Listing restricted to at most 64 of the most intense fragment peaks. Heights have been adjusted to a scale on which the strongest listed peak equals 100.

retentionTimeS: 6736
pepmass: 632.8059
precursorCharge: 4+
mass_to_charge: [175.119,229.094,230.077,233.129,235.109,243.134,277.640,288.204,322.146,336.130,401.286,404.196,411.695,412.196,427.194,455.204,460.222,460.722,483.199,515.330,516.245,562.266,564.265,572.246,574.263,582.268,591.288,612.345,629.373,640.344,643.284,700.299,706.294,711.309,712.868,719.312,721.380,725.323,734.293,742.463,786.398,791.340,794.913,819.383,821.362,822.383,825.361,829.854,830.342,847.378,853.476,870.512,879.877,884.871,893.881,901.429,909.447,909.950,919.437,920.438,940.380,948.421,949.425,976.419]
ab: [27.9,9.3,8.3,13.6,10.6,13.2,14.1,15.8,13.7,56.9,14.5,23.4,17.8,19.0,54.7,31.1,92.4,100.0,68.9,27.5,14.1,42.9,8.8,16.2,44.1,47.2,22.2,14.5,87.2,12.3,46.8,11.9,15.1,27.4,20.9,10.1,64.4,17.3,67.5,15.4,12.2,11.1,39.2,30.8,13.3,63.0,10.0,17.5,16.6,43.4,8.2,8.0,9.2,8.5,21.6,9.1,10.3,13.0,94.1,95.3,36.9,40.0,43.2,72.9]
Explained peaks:
* 175.119 = y_1
* 230.077 = internal GGD
* 288.204 = y_2
* 336.130 = b_3
* 401.286 = y_3
* 455.204 = a_4
* 483.199 = b_4
* 515.330 = y_4
* 582.268 = b_5
* 612.345 = y_5-NH3
* 629.373 = y_5
* 711.309 = b_6
* 712.868 = y_12-NH3++
* 721.380 = y_12++
* 742.463 = y_6
* 786.398 = y_13-NH3++
* 794.913 = y_13++
* 825.361 = b_8
* 829.854 = b_15++
* 870.512 = y_7
* 884.871 = b_16-H2O++
* 893.881 = b_16++
* 909.447 = y_16++
* 909.950 = y_16++ iso1
* 940.380 = b_9
What it could be:
1. TN[Ammonia-loss]HFVEGGDFGNREDQINNLLR (70%)
2. anything else (30%)
Measured neutral mass: 2527.194 Da

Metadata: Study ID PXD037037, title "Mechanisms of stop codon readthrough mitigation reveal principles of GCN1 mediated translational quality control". Species listed for the study: Caenorhabditis elegans and Homo sapiens. Peptides were produced with trypsin as the protease. Peptides were fragmented with HCD and the spectra were recorded on Q Exactive HF.